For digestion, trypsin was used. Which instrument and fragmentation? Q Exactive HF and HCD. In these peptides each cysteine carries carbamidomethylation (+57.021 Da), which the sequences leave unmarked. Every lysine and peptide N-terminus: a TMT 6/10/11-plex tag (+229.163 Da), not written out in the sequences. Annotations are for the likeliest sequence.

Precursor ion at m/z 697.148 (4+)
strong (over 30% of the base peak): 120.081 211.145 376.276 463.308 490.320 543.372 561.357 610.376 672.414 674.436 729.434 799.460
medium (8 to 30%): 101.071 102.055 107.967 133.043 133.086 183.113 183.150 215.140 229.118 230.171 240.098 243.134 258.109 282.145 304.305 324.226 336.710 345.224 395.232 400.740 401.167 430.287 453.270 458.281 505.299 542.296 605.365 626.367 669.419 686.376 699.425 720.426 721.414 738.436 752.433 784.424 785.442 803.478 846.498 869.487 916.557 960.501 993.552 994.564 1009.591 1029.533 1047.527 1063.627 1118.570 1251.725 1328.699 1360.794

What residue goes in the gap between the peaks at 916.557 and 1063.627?
Between the peaks lies a gap of 147.070, matching phenylalanine (F), for which the residue mass is 147.068.

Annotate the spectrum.
101.071 → imm Q
102.055 → imm E
120.081 → imm F
133.043 → imm C(cam)
183.150 → internal PL-CO
211.145 → internal PL
215.140 → internal IE-CO
230.171 → intact tag
240.098 → internal EQ-H2O
243.134 → internal IE
258.109 → internal EQ
282.145 → internal PPS
376.276 → y1
430.287 → b2
490.320 → y2
542.296 → internal PPSIF
543.372 → b3
561.357 → y3
605.365 → internal PLPPSI
672.414 → b4
674.436 → y4
720.426 → y11-H2O++
729.434 → y11++
803.478 → y5
916.557 → y6
960.501 → b6
993.552 → y16++
1029.533 → b7-H2O
1047.527 → b7
1063.627 → y7
1118.570 → b8
1328.699 → b10
1360.794 → y10

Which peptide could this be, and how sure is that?
SLIEQCSAPLPPSIFLELANK
Chance of being right: 99%
Lower-ranked matches: nothing close